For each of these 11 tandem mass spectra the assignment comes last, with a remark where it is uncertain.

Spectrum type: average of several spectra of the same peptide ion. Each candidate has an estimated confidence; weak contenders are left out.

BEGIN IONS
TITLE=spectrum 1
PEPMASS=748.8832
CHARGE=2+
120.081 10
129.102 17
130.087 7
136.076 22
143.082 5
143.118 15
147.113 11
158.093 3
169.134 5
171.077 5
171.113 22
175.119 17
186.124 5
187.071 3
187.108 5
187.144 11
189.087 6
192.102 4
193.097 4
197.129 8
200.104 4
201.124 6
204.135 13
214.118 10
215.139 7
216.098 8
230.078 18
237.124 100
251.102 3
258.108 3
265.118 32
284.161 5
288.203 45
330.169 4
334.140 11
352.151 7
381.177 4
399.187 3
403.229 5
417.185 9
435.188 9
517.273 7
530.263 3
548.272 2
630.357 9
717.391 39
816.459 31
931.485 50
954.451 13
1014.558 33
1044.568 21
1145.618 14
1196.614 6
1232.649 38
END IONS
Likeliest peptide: TYSTLDVSLNDLR (0.99)
Elemental formula: C64H105N17O24
Share of listed intensity explained: 71%
Bonds covered: 11 of 12
Residues whose order the peaks leave open: T1-Y2
Explained peaks:
136.076  imm Y
158.093  y1-NH3
171.077  internal ST-H2O
175.119  y1
187.108  internal VS
187.144  internal TL-CO
189.087  internal ST
197.129  internal TL-H2O
201.124  internal SL
215.139  internal TL
230.078  internal ND
237.124  a2
251.102  internal YS
265.118  b2
288.203  y2
330.169  internal TLD
334.140  b3-H2O
352.151  b3
403.229  y3
435.188  b4-H2O
517.273  y4
548.272  b5-H2O
630.357  y5
717.391  y6
816.459  y7
931.485  y8
1044.568  y9
1145.618  y10
1232.649  y11

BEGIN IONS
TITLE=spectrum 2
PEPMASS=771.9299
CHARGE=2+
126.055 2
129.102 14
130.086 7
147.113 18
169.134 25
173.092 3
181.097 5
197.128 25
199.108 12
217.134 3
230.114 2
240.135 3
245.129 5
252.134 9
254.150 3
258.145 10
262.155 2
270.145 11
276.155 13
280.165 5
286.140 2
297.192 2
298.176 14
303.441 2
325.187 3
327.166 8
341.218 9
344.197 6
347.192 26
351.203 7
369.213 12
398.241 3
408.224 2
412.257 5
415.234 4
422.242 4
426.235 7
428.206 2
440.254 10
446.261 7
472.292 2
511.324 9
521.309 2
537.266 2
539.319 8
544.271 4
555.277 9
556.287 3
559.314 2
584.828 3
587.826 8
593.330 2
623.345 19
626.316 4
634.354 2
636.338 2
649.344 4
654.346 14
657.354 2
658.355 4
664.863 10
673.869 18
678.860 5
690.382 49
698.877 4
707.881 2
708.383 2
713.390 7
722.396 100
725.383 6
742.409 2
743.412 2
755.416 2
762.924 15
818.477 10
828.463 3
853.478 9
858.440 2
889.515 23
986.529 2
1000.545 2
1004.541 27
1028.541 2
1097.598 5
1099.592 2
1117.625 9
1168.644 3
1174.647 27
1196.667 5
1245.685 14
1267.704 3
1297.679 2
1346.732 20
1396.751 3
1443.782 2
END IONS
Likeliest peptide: VPTAGLDAKPFVAEK (0.99)
Elemental formula: C71H115N17O21
Share of listed intensity explained: 91%
Bonds covered: 14 of 14
Residues whose order the peaks leave open: none
Explained peaks:
129.102  y1-H2O
130.086  y1-NH3
147.113  y1
169.134  a2
173.092  internal TA
181.097  internal PT-H2O
197.128  b2
199.108  internal PT
217.134  internal PF-CO
230.114  internal TAG
245.129  internal PF
252.134  internal PTA-H2O
258.145  y2-H2O
270.145  internal PTA
276.155  y2
280.165  b3-H2O
286.140  internal GLD
297.192  internal AKP
298.176  b3
327.166  internal PTAG
341.218  a4
344.197  internal PFV
347.192  y3
351.203  b4-H2O
369.213  b4
398.241  a5
408.224  b5-H2O
415.234  internal PFVA
426.235  b5
440.254  internal PTAGL
446.261  y4
472.292  internal KPFV
511.324  a6
521.309  b6-H2O
539.319  b6
544.271  internal PFVAE
555.277  internal PTAGLD
556.287  internal PTAGLD 13C
559.314  y10(2+)
587.826  y11(2+)
593.330  y5
623.345  y12(2+)
634.354  b13(2+)
636.338  b7-H2O
654.346  b7
664.863  y13-H2O(2+)
673.869  y13(2+)
690.382  y6
698.877  b14(2+)
713.390  y14-H2O(2+)
722.396  y14(2+)
725.383  b8
762.924  parent-H2O(2+)
818.477  y7
853.478  b9
889.515  y8
986.529  y9-H2O
1004.541  y9
1097.598  b11
1117.625  y10
1174.647  y11
1196.667  b12
1245.685  y12
1267.704  b13
1346.732  y13
1396.751  b14
1443.782  y14

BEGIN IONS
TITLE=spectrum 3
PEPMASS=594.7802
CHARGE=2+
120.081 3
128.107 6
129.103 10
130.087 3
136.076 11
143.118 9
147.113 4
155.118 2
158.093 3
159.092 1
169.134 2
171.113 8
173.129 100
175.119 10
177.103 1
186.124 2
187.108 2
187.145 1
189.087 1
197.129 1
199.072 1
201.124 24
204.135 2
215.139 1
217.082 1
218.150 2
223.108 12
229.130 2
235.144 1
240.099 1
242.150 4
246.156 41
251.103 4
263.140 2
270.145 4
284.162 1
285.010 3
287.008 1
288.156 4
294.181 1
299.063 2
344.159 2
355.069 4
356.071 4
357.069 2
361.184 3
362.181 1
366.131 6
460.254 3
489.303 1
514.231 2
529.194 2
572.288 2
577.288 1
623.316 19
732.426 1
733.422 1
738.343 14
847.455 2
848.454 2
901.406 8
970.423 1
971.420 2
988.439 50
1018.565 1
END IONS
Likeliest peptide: TVSYDYVDAR (0.99)
Elemental formula: C52H77N13O19
Share of listed intensity explained: 77%
Bonds covered: 8 of 9
Residues whose order the peaks leave open: T1-V2
Explained peaks:
136.076  imm Y
158.093  y1-NH3
173.129  a2
175.119  y1
187.108  internal VS
201.124  b2
223.108  internal SY-CO
229.130  y2-NH3
235.144  internal YV-CO
246.156  y2
251.103  internal SY
263.140  internal YV
270.145  b3-H2O
288.156  b3
344.159  y3-NH3
361.184  y3
362.181  y3 13C
366.131  internal SYD
460.254  y4
529.194  internal SYDY
623.316  y5
738.343  y6
901.406  y7
970.423  y8-H2O
971.420  y8-NH3
988.439  y8

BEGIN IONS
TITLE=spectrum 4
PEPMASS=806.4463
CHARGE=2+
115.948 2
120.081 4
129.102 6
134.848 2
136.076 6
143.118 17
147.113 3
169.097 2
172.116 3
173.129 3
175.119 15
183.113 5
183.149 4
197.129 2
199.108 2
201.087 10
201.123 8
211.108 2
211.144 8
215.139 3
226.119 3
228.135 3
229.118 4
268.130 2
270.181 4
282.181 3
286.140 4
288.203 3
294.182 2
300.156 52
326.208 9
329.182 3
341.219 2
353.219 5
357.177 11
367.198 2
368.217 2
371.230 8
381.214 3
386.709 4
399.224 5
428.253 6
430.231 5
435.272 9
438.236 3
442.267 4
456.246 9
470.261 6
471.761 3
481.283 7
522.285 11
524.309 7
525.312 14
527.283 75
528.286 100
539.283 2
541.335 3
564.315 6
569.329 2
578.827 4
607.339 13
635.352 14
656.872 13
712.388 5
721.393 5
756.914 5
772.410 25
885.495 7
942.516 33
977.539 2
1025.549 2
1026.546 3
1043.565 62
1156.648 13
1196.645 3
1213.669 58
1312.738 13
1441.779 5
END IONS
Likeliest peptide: VAEVGITGLHAEFLR (0.99)
Elemental formula: C73H118N20O21
Share of listed intensity explained: 62%
Bonds covered: 14 of 14
Residues whose order the peaks leave open: none
Explained peaks:
120.081  imm F
143.118  a2
175.119  y1
197.129  internal IT-H2O
201.087  internal AE
201.123  internal EV-CO
211.108  internal EV-H2O
215.139  internal IT
229.118  internal EV
268.130  internal EVG-H2O
270.181  internal VGI
286.140  internal EVG
288.203  y2
300.156  b3
329.182  internal GITG
357.177  internal AEVG
371.230  a4
381.214  b4-H2O
399.224  b4
428.253  a5
435.272  y3
438.236  b5-H2O
456.246  b5
471.761  y8(2+)
522.285  y9(2+)
541.335  a6
564.315  y4
569.329  b6
578.827  y10(2+)
607.339  y11(2+)
635.352  y5
656.872  y12(2+)
712.388  y13-H2O(2+)
721.393  y13(2+)
756.914  y14(2+)
772.410  y6
885.495  y7
942.516  y8
977.539  b10
1025.549  y9-H2O
1026.546  y9-NH3
1043.565  y9
1156.648  y10
1196.645  y11-NH3
1213.669  y11
1312.738  y12
1441.779  y13

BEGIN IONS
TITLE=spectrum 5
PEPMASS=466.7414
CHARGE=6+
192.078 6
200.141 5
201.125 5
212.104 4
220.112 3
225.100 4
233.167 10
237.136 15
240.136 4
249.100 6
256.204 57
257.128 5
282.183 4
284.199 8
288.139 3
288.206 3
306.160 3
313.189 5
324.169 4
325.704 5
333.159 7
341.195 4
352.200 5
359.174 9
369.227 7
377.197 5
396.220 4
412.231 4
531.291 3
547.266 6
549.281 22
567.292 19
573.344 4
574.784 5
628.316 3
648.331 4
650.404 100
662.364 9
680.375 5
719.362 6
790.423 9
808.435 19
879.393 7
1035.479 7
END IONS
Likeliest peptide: VHSAATIAGIAFAN(+0.98)AFLGVC(+57.02)HSMAHKL (0.60)
Explained peaks:
237.136  b2
306.160  b3-H2O
313.189  internal AGIA
324.169  b3
377.197  b4-H2O
549.281  b6-H2O
567.292  b6
662.364  b7-H2O
680.375  b7
790.423  b9-H2O
808.435  b9

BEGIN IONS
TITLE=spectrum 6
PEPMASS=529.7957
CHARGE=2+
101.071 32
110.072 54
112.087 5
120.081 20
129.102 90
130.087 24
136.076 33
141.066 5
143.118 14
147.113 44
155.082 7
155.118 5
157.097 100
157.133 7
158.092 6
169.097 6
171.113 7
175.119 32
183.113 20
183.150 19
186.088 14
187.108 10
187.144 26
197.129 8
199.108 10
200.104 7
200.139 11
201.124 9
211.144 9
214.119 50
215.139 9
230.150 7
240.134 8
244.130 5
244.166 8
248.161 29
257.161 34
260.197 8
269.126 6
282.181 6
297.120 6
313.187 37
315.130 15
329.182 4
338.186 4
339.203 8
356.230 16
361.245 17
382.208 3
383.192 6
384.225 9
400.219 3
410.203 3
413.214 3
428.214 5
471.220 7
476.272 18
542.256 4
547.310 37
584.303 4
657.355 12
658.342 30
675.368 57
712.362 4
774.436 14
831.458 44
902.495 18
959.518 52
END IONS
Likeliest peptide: VGAGVQADITK (0.99)
Elemental formula: C45H79N13O16
Share of listed intensity explained: 60%
Bonds covered: 10 of 10
Residues whose order the peaks leave open: none
Explained peaks:
101.071  imm Q
129.102  a2
130.087  y1-NH3
147.113  y1
157.097  b2
186.088  internal GAG
187.144  internal IT-CO
197.129  internal IT-H2O
200.104  internal QA
200.139  a3
215.139  internal IT
230.150  y2-H2O
248.161  y2
315.130  internal QAD
329.182  y6-H2O(2+)
338.186  y6(2+)
356.230  a5
361.245  y3
384.225  b5
428.214  internal QADI
476.272  y4
547.310  y5
657.355  y6-H2O
658.342  y6-NH3
675.368  y6
774.436  y7
831.458  y8
902.495  y9
959.518  y10

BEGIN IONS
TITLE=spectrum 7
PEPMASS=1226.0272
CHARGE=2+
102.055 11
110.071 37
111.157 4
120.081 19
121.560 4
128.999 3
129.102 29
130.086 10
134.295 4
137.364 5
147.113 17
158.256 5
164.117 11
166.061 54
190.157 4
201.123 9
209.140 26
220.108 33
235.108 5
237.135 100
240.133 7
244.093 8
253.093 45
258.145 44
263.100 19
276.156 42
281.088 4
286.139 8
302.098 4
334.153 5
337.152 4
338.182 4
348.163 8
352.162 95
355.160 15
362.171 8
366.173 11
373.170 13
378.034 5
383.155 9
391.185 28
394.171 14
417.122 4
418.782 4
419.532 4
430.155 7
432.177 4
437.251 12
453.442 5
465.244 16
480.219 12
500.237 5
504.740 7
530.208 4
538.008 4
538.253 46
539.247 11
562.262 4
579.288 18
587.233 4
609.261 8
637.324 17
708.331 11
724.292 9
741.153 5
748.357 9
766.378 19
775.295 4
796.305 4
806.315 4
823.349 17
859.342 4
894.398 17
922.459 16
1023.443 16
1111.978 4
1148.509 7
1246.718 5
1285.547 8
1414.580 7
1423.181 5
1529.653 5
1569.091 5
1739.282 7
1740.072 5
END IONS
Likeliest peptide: VHDLNEDAEFDEN(+0.98)GVEVFDEK (0.99)
Elemental formula: C105H151N25O43
Share of listed intensity explained: 73%
Bonds covered: 17 of 20
Residues whose order the peaks leave open: V1-H2, F10-D11, G14-V15
Explained peaks:
102.055  imm E
110.071  imm H
120.081  imm F
129.102  y1-H2O
130.086  y1-NH3
147.113  y1
209.140  a2
235.108  internal FD-CO
237.135  b2
244.093  internal NE
253.093  internal HD
258.145  y2-H2O
263.100  internal FD
276.156  y2
286.139  internal GVE
302.098  internal EN(+0.98)G
334.153  b3-H2O
352.162  b3
362.171  internal VFD
366.173  internal HDL
373.170  y3-H2O
391.185  y3
417.122  internal DEN(+0.98)G
430.155  internal NEDA
437.251  a4
465.244  b4
480.219  internal HDLN
538.253  y4
539.247  y4 13C
562.262  b5-NH3
579.288  b5
637.324  y5
708.331  b6
748.357  y6-H2O
766.378  y6
823.349  b7
894.398  b8
922.459  y8
1023.443  b9
1148.509  y10-H2O
1285.547  b11
1414.580  b12

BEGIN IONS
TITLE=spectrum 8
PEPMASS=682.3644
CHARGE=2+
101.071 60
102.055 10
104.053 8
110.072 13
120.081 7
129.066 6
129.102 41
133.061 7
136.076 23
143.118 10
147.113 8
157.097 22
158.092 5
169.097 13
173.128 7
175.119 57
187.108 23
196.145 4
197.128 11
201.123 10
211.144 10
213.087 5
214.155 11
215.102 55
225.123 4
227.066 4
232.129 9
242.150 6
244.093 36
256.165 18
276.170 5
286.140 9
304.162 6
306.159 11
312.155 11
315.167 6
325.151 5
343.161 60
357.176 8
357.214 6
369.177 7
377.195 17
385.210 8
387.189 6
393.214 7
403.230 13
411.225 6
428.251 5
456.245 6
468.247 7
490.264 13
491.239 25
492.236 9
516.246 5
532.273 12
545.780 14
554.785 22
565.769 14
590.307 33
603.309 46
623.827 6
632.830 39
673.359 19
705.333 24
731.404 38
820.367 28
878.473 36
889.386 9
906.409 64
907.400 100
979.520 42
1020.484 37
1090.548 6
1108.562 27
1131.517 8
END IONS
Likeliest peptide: VGVETFKAEVER (0.99)
Elemental formula: C60H98N16O20
Share of listed intensity explained: 39%
Bonds covered: 11 of 11
Residues whose order the peaks leave open: none
Explained peaks:
102.055  imm E
120.081  imm F
129.102  a2
157.097  b2
158.092  y1-NH3
175.119  y1
256.165  b3
286.140  internal GVE
304.162  y2
357.214  a4
385.210  b4
387.189  internal GVET
403.230  y3
428.251  internal KAEV
468.247  b5-H2O
490.264  y8(2+)
532.273  y4
545.780  y9-H2O(2+)
554.785  y9(2+)
603.309  y5
623.827  y11-H2O(2+)
632.830  y11(2+)
673.359  parent-H2O(2+)
731.404  y6
878.473  y7
979.520  y8
1090.548  y9-H2O
1108.562  y9

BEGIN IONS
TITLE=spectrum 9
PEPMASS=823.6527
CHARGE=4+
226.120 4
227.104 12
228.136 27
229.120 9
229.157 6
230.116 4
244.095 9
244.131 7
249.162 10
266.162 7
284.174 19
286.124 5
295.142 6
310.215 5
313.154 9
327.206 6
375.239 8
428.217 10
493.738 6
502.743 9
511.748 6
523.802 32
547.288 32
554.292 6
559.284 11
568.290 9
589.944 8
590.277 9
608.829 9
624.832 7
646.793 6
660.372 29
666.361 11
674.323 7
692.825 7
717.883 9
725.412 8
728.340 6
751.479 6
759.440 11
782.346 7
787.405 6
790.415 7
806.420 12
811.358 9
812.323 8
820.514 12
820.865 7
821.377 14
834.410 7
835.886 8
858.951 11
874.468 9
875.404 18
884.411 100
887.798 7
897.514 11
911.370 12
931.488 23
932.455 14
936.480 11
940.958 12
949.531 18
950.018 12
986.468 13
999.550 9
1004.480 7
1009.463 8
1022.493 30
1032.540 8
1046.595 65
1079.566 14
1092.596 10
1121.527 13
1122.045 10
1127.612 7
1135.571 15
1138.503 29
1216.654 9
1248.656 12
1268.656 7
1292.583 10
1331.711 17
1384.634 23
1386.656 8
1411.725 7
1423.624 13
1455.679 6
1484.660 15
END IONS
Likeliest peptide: VEGKQEYTSLLYIPSQAPWDMWNRDHK (0.99)
Elemental formula: C149H219N39O44S
Share of listed intensity explained: 36%
Bonds covered: 13 of 26
Residues whose order the peaks leave open: V1-E2, G3-Y7, T8-S9, S15-Q16, P18-D20, W22-D25, H26-K27
Explained peaks:
229.120  b2
266.162  y2-H2O
284.174  y2
295.142  internal PSQ-H2O
313.154  internal PSQ
428.217  y6(2+)
493.738  y7(2+)
502.743  b9-H2O(2+)
511.748  b9(2+)
559.284  b10-H2O(2+)
568.290  b10(2+)
589.944  y14(3+)
590.277  y14(3+) 13C
624.832  b11(2+)
692.825  y10(2+)
728.340  y11(2+)
806.420  a7
834.410  b7
835.886  y13(2+)
875.404  y14-H2O(2+)
884.411  y14(2+)
940.958  y15(2+)
986.468  y7
1004.480  b9-H2O
1022.493  b9
1135.571  b10
1248.656  b11
1384.634  y10
1411.725  b12
1455.679  y11

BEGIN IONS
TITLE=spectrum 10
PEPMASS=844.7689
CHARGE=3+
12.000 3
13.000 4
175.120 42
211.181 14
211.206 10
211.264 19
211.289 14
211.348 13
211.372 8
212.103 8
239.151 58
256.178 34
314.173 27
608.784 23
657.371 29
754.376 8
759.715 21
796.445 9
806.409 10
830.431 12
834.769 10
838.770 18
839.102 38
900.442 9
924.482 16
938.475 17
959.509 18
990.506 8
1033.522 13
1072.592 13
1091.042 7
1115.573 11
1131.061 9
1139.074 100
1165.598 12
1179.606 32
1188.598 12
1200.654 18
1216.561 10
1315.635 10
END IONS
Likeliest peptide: VRPNSMSQMNAVQLYRPSVAQR (0.90)
Elemental formula: C106H178N36O32S2
Share of listed intensity explained: 75%
Bonds covered: 9 of 21
Residues whose order the peaks leave open: V1-R2, P3-N4, S5-M6, S7-Q8, M9-A11, Q13-R16, P17-A20
Explained peaks:
175.120  y1
212.103  internal PN
239.151  b2-NH3
256.178  b2
608.784  b11(2+)
657.371  y6
754.376  b7-H2O
759.715  y20(3+)
796.445  y7-NH3
838.770  parent-H2O(3+)
839.102  parent-NH3(3+)
900.442  b8
924.482  y16(2+)
938.475  b16(2+)
959.509  y8-NH3
1033.522  y18(2+)
1072.592  y9-NH3
1115.573  b20(2+)
1139.074  y20(2+)
1179.606  b21(2+)
1200.654  y10-NH3
1216.561  b11
1315.635  b12

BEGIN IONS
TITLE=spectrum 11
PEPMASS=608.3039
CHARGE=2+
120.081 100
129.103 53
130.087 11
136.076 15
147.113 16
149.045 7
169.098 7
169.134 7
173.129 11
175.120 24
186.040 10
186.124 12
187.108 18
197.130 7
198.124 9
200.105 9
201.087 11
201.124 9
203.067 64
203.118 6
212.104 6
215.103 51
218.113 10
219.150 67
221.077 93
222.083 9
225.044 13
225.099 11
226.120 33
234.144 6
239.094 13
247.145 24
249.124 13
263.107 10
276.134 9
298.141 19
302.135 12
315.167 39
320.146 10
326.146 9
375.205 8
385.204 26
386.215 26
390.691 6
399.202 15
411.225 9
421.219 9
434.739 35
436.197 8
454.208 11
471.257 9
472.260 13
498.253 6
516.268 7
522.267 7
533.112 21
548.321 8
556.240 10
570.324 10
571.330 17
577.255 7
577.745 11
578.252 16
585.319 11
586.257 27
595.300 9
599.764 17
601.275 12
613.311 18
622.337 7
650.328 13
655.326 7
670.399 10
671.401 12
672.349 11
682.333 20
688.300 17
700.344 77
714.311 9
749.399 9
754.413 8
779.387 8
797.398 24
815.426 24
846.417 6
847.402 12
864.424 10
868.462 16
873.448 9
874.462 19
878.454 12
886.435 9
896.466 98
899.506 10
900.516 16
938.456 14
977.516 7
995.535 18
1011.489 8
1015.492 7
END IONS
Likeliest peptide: VFQTHSPVVDS (0.99)
Elemental formula: C54H82N14O18
Share of listed intensity explained: 50%
Bonds covered: 7 of 10
Residues whose order the peaks leave open: V1-F2, T4-H5, D10-S11
Explained peaks:
120.081  imm F
169.134  internal PV-CO
187.108  internal VD-CO
197.130  internal PV
203.067  y2-H2O
215.103  internal VD
219.150  a2
221.077  y2
222.083  y2 13C
225.099  internal HS
247.145  b2
276.134  internal FQ
302.135  y3-H2O
320.146  y3
326.146  internal THS
375.205  b3
390.691  b7-NH3(2+)
399.202  b7(2+)
411.225  internal PVVD
421.219  internal HSPV
454.208  internal QTHS
516.268  y5
585.319  a5
595.300  b5-H2O
613.311  b5
672.349  a6
682.333  b6-H2O
700.344  b6
779.387  b7-H2O
797.398  b7
868.462  a8
878.454  b8-H2O
896.466  b8
977.516  b9-H2O
995.535  b9

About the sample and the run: Organism(s): Escherichia coli. Fragmentation by HCD.